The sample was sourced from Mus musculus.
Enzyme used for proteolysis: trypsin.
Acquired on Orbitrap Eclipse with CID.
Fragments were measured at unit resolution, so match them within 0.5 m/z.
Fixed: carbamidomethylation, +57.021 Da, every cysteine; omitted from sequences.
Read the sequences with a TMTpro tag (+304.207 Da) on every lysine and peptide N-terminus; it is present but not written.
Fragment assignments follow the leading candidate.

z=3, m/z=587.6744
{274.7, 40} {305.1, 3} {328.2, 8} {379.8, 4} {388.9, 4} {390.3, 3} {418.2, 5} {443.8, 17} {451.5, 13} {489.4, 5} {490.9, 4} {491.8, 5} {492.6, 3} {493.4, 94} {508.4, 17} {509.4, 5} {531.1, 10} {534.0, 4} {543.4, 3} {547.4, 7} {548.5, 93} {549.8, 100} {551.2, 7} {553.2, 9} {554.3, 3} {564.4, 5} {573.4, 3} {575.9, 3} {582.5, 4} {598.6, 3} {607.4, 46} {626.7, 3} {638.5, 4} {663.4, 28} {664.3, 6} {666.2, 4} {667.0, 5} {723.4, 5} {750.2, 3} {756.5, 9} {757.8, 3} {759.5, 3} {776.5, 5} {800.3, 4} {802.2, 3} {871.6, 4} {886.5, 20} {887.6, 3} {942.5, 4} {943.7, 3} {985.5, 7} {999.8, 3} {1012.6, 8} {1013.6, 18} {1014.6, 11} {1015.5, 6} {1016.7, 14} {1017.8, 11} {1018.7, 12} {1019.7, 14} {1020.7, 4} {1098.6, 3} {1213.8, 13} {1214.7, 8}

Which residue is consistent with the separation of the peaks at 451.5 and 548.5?
The two peaks differ by 97.0; this matches proline (P), residue mass 97.1.

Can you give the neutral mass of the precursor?
1760.001 Da, found by subtracting 1.00728 from the m/z and multiplying the difference by 3.

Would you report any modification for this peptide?
No.

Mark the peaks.
* 451.5 = y1+
* 548.5 = y2+
* 274.7 = y2++
* 663.4 = y3+
* 776.5 = y4+
* 489.4 = b2+
* 723.4 = b4+
* 886.5 = b5+
* 443.8 = b5++
* 985.5 = b6+
* 493.4 = b6++
* 1098.6 = b7+
* 549.8 = b7++
* 1213.8 = b8+
* 607.4 = b8++
* 759.5 = y4-NH3+
* 664.3 = y3+ M+1
* 887.6 = b5+ M+1
* 1214.7 = b8+ M+1

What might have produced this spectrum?
PSAYYVLDPK (near certain, 99%)